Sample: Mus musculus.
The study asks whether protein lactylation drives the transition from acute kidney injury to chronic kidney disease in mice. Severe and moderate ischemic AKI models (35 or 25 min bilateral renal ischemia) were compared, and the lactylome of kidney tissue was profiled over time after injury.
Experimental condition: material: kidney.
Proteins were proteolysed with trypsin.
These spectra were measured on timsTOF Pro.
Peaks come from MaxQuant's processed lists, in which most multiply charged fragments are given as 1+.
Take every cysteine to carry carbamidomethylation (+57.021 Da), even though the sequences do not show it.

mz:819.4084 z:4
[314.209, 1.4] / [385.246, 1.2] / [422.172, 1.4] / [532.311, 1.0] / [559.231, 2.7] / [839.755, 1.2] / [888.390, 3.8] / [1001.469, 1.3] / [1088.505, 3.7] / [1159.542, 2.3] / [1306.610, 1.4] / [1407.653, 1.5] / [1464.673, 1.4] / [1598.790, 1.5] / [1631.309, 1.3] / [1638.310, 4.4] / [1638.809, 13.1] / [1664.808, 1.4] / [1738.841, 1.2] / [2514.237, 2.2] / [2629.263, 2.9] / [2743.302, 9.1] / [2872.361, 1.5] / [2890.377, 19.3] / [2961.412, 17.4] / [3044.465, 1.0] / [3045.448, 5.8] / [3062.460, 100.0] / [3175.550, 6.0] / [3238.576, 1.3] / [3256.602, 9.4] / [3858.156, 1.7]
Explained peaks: y3 +CDK = 422.172, y4 +H = 559.231, y7 +SEL = 888.390, y8 +L = 1001.469, y9 +S = 1088.505, y10 +A = 1159.542, y11 +F = 1306.610, y12 +T = 1407.653, y13 +G = 1464.673, y14 +K[Lactyl] = 1664.808, y22 = 2514.237, y23 +D = 2629.263, y24 +N = 2743.302, y25 +F = 2890.377, y26 +A = 2961.412, y27 +T = 3062.460, y28 +I = 3175.550, b3 +VIT = 314.209, b4 +A = 385.246, b5 +F = 532.311, y25-H2O = 2872.361, y27-H2O = 3044.465, y27-NH3 = 3045.448
Interpretation: VITAFNDGLNHLDSLK[Lactyl]GTFASLSELHCDK
Match probability: 85%
Other candidates: none of these (prob. 15%)
Modified residues: lactylation on K16; Formula: C143H224N38O48S; Calculated mass: 3273.5976 Da; Mass error: +2.1 ppm; Backbone bonds with an ion: 17 of 28; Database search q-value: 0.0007; Residues whose order the peaks leave open: G8-L15, S23-L25, C27-K29